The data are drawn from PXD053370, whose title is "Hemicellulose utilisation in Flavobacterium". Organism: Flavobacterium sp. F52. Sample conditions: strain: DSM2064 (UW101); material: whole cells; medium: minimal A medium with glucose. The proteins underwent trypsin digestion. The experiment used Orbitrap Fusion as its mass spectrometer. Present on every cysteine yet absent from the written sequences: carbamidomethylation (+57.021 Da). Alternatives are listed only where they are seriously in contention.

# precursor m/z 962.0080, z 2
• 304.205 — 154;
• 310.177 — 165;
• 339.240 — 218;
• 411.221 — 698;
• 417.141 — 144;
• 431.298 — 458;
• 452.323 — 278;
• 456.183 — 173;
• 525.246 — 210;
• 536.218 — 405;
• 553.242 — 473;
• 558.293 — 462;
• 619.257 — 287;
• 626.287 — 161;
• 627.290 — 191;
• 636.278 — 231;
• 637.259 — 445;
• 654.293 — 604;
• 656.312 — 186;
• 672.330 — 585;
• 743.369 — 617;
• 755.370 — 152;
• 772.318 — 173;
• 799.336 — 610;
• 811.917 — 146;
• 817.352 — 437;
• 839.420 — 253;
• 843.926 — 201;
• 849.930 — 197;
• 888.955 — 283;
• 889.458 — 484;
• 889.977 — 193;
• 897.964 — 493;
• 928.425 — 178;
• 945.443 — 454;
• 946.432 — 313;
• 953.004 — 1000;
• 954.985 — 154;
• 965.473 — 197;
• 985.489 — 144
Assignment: KPLIEDIEFYEDKGVK (prob. 0.90)
Modified residues: none | Molecular formula: C89H139N19O28 | Monoisotopic mass: 1922.0037 Da | Backbone bonds with an ion: 7 of 15 | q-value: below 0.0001 | Precursor neutral mass: 1922.001 Da | Order not shown by the fragments: P2-L3, E5-E8, F9-D12, K13-G14
Fragment ions: [(339.24, "b3"), (431.30, "y4"), (452.32, "b4"), (839.42, "b14++"), (888.96, "b15++"), (889.46, "y15-NH3++"), (897.96, "y15++"), (953.00, "precursor-H2O++"), (985.49, "y8")]